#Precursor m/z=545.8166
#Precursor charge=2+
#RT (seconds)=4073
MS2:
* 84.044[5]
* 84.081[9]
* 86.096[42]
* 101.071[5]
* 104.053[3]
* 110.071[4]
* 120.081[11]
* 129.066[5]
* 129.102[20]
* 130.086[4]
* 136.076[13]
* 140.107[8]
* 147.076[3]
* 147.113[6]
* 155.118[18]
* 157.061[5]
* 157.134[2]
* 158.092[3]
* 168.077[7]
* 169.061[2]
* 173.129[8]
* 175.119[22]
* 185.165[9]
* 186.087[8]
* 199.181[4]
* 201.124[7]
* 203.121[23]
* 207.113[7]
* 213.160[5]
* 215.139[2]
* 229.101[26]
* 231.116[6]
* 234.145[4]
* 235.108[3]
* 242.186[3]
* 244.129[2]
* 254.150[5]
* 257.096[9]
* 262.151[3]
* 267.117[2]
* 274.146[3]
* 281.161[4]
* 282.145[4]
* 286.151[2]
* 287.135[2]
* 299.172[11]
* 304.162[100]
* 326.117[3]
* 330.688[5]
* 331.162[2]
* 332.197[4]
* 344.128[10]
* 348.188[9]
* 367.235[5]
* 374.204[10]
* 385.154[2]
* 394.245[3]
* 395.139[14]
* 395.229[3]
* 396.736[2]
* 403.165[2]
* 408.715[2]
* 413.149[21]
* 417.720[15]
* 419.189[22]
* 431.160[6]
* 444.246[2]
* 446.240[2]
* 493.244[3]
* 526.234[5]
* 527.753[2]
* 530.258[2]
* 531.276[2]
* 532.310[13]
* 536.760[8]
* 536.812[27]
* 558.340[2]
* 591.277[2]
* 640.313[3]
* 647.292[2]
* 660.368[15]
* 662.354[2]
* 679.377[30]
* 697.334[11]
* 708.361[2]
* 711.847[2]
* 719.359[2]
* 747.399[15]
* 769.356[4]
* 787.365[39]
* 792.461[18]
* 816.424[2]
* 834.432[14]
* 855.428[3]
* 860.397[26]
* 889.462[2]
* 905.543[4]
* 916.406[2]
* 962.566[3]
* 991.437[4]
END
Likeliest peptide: QGIIFK[Propionyl]NSK (high)
PTMs: propionylation on K6
Molecular formula: C50H83N13O14
Monoisotopic mass: 1089.6182 Da
Share of listed intensity explained: 30%
Cleavages seen: 8 of 8
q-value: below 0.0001
From protein: FACT complex subunit SSRP1 (SSRP1, Q08945)
Organism: Homo sapiens
Neutral mass: 1089.619 Da
Order not shown by the fragments: none
Fragment ions: 84.04 (imm(Q-NH3)), 84.08 (imm(K-NH3)), 86.10 (imm(L/I)), 101.07 (a1), 120.08 (imm(F)), 129.10 (y1-H2O), 130.09 (y1-NH3), 147.11 (y1), 158.09 (a2), 168.08 (b2-H2O), 169.06 (b2-NH3), 186.09 (b2), 234.15 (y2), 281.16 (b3-H2O), 282.15 (b3-NH3), 299.17 (b3), 331.16 (y3-NH3), 348.19 (y3), 394.25 (b4-H2O), 395.23 (b4-NH3), 396.74 (y6^2), 446.24 (internal FK[Propionyl]N), 532.31 (y4), 536.81 (precursor-H2O^2), 662.35 (y5-NH3), 679.38 (y5), 792.46 (y6), 905.54 (y7), 962.57 (y8)

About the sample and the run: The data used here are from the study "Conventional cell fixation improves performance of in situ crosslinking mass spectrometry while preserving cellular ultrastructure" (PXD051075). Species listed for the study: Escherichia coli and Homo sapiens. The sample: strain: A549; material: cells; treatment: no fixation; dose: 1 mM labeling reagent; time: 30 min labeling; medium: Ham's F-12K with 10% FBS. The enzyme used for digestion was trypsin. Run on Orbitrap Eclipse, fragmented with HCD.